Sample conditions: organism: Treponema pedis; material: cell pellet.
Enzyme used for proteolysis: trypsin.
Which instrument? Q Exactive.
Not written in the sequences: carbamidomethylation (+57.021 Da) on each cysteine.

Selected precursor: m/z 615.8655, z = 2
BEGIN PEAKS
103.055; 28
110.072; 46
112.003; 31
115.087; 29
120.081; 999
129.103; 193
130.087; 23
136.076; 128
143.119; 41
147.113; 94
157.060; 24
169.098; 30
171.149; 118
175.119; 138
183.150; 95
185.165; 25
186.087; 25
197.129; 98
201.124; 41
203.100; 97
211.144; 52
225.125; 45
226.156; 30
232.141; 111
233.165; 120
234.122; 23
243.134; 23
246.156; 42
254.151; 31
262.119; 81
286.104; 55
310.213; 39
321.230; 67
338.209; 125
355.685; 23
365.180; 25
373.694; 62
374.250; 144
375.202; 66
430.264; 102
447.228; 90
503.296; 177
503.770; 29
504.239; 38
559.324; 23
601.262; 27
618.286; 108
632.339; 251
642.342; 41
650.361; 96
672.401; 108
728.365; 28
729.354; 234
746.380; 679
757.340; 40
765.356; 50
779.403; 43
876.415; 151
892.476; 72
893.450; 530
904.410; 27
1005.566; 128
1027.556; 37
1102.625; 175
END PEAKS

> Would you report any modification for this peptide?
No, nothing to report.

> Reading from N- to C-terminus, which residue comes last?
R (arginine).

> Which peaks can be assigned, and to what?
175.119 → y1
650.361 → y5
779.403 → y6
892.476 → y7
1005.566 → y8
503.296 → y8^2+
1102.625 → y9
226.156 → b2
321.230 → b3-18
136.076 → Imm-Y

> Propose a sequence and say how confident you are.
KPLLEYIAQR (prob. 0.98)

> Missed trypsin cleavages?
None present.

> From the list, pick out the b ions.
b2.

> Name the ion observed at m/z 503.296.
The annotation at m/z 503.296 is y8^2+, which stands for the last 8 residues (LLEYIAQR), charge 2+.

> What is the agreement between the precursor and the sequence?
Since the calculated m/z is 615.8639, the error works out to +2.6 ppm.